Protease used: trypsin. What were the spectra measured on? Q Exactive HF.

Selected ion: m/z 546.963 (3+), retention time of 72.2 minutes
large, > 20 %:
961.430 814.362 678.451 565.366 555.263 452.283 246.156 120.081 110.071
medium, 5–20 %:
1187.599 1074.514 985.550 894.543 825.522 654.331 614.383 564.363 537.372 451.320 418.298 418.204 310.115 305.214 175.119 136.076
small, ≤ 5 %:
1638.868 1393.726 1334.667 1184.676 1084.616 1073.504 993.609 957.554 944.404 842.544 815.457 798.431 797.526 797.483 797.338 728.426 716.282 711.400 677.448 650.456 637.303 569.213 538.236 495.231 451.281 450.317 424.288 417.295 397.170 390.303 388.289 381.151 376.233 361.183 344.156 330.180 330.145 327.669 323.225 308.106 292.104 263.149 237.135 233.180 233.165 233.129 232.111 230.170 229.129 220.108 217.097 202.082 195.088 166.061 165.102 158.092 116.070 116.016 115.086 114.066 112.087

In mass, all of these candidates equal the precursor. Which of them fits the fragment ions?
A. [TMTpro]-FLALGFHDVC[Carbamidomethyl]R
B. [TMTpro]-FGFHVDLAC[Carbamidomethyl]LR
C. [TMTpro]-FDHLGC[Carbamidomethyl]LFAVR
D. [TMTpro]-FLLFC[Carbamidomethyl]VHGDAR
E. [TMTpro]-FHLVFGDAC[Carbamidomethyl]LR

Selected: D, [TMTpro]-FLLFC[Carbamidomethyl]VHGDAR.

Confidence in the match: 0.99
Peaks accounted for: 110.071 immonium H, 112.087 immonium R-NH3, 120.081 immonium F, 158.092 y1-NH3, 175.119 y1, 195.088 int. HG, 229.129 y2-NH3, 237.135 int. VH, 246.156 y2, 305.214 intact tag, 308.106 int. FC[Carbamidomethyl], 310.115 int. HGD, 327.669 y6^2, 344.156 y3-NH3, 361.183 y3, 381.151 int. HGDA, 418.204 y4, 424.288 a1, 452.283 b1, 537.372 a2, 538.236 y5-NH3, 555.263 y5, 565.366 b2, 637.303 y6-NH3, 650.456 a3, 654.331 y6, 678.451 b3, 797.338 y7-NH3, 797.526 a4, 814.362 y7, 825.522 b4, 944.404 y8-NH3, 957.554 a5, 961.430 y8, 985.550 b5, 1074.514 y9, 1084.616 b6, 1187.599 y10, 1393.726 b9, 1638.868 precursor